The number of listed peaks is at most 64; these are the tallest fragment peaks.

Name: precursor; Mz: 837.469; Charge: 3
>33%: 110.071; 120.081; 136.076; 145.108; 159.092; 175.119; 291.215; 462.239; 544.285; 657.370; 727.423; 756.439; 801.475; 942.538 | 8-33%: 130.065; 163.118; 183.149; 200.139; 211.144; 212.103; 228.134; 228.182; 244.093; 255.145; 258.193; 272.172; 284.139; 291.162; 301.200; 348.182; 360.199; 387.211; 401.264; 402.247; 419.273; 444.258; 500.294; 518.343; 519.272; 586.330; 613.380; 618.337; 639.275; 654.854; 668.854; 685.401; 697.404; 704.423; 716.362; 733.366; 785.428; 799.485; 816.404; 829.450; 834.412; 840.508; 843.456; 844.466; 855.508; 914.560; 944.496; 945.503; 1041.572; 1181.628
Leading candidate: [iTRAQ4plex]-RQEVISELLVTEAAHVRM[Oxidation]LR
Confidence: 0.60
Explained peaks: 110.071 is imm. H; 145.108 is whole tag; 175.119 is y1; 657.370 is b4; 697.404 is y12-H2O^2; 1041.572 is y18^2; 1181.628 is y10-H2O

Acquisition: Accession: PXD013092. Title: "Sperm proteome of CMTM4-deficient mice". organism=Mus musculus. Conditions of this sample: material: sperm; itraq mix: Cmtm4 knockout and wild type. The enzyme used for digestion was trypsin. Recorded on Q Exactive.